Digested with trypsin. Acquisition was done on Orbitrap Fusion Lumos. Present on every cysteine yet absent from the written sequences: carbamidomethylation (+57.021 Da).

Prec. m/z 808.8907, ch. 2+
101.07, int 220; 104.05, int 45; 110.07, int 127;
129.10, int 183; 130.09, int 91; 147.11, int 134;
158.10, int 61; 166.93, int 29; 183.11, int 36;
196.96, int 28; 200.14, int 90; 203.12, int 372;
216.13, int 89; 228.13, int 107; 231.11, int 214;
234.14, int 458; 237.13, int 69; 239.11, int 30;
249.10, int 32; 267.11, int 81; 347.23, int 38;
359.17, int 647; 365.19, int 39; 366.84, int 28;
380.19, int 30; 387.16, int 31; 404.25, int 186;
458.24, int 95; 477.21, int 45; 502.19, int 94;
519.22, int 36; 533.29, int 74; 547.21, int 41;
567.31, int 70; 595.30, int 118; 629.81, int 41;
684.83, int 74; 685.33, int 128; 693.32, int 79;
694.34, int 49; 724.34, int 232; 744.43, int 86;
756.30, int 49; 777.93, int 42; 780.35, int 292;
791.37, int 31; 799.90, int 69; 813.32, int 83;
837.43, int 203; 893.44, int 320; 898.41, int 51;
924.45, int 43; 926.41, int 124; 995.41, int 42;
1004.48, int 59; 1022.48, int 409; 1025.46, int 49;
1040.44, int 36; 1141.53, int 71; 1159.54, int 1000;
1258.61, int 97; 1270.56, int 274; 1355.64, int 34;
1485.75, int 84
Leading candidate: MVQVHELSCEGISK, near certain, 99%
Mods: only the fixed ones; Molecular formula: C67H113N19O23S2; Backbone bonds with an ion: 13 of 13; Residues whose order the peaks leave open: none
Annotation: 101.07 is imm(Q) | 104.05 is imm(M) | 110.07 is imm(H) | 129.10 is y1-H2O | 130.09 is y1-NH3 | 147.11 is y1 | 200.14 is int VQ-CO | 203.12 is a2 | 216.13 is y2-H2O | 228.13 is int VQ | 231.11 is b2 | 234.14 is y2 | 237.13 is int VH | 249.10 is int HE-H2O | 267.11 is int HE | 347.23 is y3 | 359.17 is b3 | 365.19 is int QVH | 380.19 is int HEL | 404.25 is y4 | 458.24 is b4 | 533.29 is y5 | 567.31 is a5 | 595.30 is b5 | 629.81 is y11²⁺ | 684.83 is y12-H2O²⁺ | 685.33 is y12-NH3²⁺ | 693.32 is y6 | 724.34 is b6 | 780.35 is y7 | 837.43 is b7 | 893.44 is y8 | 924.45 is b8 | 1004.48 is y9-H2O | 1022.48 is y9 | 1141.53 is y10-H2O | 1159.54 is y10 | 1258.61 is y11 | 1270.56 is b11 | 1485.75 is y13